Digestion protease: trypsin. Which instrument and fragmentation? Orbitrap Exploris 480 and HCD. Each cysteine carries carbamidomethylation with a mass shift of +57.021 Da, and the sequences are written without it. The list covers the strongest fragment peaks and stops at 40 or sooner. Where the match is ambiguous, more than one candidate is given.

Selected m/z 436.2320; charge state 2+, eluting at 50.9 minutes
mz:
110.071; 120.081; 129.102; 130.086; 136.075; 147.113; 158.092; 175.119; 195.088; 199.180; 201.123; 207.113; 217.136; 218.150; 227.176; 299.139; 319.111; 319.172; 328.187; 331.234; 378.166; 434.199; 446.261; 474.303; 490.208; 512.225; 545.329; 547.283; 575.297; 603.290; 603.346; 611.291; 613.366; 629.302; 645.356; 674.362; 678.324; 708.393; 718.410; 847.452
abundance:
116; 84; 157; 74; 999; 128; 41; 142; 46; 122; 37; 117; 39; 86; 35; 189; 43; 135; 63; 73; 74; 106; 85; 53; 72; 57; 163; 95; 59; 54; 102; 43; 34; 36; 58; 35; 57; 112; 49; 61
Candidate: YYVDLAK
Match confidence: almost certain, 99%
Molecular formula: C42H62N8O12 | Precursor mass error: +0.8 ppm | Share of listed intensity explained: 54% | Bond coverage: 6 of 6 | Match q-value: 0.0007
Peak labels:
- Y immonium, 136.075
- a2, 299.139
- y5, 545.329
- y1-H2O, 129.102
- y1, 147.113
- y6, 708.393
- y2, 218.150
- y4, 446.261
- internal YVD, 378.166
- y1-NH3, 130.086
- y3, 331.234
- internal VDL, 328.187
- y2-NH3, 201.123
Likely also present: HGFTSVMIDGSR, 3+, precursor 436.21. Ions: y1 175.119, b2 195.088, y3 319.172, y4 434.199, y5 547.283, b6 629.302, y6 678.324